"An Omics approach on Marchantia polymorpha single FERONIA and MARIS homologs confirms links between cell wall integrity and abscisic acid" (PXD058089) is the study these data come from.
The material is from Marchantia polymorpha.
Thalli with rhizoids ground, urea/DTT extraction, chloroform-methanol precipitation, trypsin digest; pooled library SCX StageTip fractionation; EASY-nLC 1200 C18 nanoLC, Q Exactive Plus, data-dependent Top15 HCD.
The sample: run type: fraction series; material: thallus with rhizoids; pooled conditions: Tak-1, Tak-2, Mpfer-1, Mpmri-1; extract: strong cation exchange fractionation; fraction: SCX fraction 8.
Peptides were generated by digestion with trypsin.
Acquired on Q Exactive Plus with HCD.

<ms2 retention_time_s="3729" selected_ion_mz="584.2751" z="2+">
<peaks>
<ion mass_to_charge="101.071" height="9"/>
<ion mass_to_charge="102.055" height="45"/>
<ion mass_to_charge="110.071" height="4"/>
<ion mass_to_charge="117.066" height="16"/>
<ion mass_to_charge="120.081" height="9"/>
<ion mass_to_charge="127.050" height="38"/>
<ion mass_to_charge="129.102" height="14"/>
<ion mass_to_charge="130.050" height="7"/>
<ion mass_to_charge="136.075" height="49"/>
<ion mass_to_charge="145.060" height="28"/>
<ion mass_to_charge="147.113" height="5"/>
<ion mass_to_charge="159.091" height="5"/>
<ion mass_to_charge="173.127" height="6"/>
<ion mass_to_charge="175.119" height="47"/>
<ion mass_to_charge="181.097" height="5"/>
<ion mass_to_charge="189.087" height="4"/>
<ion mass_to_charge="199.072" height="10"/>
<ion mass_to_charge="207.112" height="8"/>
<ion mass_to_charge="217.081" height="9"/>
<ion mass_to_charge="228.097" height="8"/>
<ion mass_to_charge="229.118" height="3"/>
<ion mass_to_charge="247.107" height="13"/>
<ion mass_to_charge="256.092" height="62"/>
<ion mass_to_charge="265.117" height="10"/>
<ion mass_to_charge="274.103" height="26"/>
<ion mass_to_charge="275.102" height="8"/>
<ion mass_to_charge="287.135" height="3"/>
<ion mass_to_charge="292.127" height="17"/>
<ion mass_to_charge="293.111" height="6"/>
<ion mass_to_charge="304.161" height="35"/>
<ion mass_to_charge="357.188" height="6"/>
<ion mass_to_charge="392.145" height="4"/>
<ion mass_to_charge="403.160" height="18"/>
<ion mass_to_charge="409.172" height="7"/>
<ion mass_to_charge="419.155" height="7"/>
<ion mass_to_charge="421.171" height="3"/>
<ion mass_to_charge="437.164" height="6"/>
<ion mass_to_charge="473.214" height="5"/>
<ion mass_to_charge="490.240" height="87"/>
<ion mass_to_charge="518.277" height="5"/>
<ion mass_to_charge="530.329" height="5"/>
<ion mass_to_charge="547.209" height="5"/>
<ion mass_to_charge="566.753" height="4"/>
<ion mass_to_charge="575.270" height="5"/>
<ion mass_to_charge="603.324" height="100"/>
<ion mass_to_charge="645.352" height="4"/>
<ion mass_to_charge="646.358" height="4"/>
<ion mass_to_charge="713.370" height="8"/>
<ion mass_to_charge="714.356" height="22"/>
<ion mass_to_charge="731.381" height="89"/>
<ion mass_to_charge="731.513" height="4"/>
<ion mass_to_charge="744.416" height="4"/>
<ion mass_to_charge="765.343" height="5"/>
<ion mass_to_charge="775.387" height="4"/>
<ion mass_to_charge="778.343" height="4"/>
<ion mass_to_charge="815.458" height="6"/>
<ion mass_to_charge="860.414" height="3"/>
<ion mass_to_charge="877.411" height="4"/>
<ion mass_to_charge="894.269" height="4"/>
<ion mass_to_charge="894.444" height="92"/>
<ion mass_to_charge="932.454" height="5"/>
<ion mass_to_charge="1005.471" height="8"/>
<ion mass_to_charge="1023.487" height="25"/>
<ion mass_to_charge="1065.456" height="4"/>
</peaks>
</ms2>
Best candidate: GSEYQLWER (very strong, 99%)
PTMs: none
Chemical formula: C52H74N14O17
Intensity explained: 86%
Cleavages seen: 7 of 8
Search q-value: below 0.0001
Neutral mass: 1166.536 Da
Residues the ladder does not order: G1-S2
Peaks accounted for:
mz,ion
603.324,y4
894.444,y6
731.381,y5
490.240,y3
256.092,b3-H2O
136.075,Y immonium
175.119,y1
102.055,E immonium
127.050,b2-H2O
304.161,y2
145.060,b2
274.103,b3
1023.487,y7
714.356,y5-NH3
403.160,EYQ-H2O internal
292.127,YQ internal
117.066,a2
199.072,SE-H2O internal
265.117,EY-CO internal
101.071,Q immonium
217.081,SE internal
713.370,y5-H2O
275.102,EY-H2O internal
1005.471,y7-H2O
409.172,a4
419.155,b4-H2O
357.188,y5-H2O++
437.164,b4
293.111,EY internal
575.270,precursor-H2O++
473.214,y3-NH3
159.091,W immonium
547.209,b5-H2O
189.087,SE-CO internal
877.411,y6-NH3
287.135,y2-NH3
421.171,EYQ internal